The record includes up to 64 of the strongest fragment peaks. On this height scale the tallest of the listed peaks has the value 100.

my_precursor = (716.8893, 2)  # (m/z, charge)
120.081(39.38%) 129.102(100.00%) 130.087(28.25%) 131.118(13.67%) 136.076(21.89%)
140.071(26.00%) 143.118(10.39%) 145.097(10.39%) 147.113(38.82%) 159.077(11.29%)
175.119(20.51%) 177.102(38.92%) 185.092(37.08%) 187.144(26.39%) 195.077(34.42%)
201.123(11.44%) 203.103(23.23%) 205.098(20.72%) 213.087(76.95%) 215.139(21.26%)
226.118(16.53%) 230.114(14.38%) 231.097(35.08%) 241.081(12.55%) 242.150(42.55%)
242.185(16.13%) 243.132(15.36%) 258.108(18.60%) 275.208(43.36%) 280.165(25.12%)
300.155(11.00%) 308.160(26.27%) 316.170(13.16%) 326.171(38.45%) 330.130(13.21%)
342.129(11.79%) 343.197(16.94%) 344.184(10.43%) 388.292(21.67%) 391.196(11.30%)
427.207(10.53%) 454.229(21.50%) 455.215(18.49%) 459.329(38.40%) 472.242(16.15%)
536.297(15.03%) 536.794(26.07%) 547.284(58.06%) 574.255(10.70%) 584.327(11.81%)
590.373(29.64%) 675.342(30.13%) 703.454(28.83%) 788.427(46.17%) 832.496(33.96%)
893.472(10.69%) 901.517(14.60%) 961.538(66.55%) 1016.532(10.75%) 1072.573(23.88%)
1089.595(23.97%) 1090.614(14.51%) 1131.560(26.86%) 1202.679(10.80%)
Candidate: ETLQEELMALKK (prob. 99%)
Modified residues: none
Formula: C62H109N15O21S
Theoretical neutral mass: 1431.7643 Da
Error: -0.2 ppm
Explained intensity: 59%
Cleavages seen: 10 of 11
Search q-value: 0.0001
Source protein: Keratin, type I cytoskeletal 9 (KRT9, P35527)
Precursor neutral mass: 1431.764 Da
Peaks accounted for: y1-H2O at 129.102, y1-NH3 at 130.087, y1 at 147.113, int(TL-CO) at 187.144, a2 at 203.103, b2-H2O at 213.087, int(TL) at 215.139, int(QE-CO) at 230.114, b2 at 231.097, int(LQ) at 242.150, int(LK) at 242.185, int(EL) at 243.132, int(QE) at 258.108, y2 at 275.208, int(LMA) at 316.170, b3-H2O at 326.171, int(TLQ) at 343.197, b3 at 344.184, y3 at 388.292, b4-H2O at 454.229, b4-NH3 at 455.215, y4 at 459.329, b4 at 472.242, y9-H2O^2 at 536.297, y9-NH3^2 at 536.794, y5 at 590.373, y6 at 703.454, y7 at 832.496, y8 at 961.538, y9-NH3 at 1072.573, y9 at 1089.595, y10 at 1202.679

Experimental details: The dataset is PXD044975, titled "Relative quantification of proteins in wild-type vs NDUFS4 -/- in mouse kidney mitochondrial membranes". Origin (species): Mus musculus. Experimental condition: material: kidney mitochondrial membranes; genotype: Ndufs4 knockout (-/-); health: Leigh syndrome model; time: age 4-5 weeks. enzyme=trypsin. Tandem mass spectra were obtained on Q Exactive HF by means of HCD fragmentation.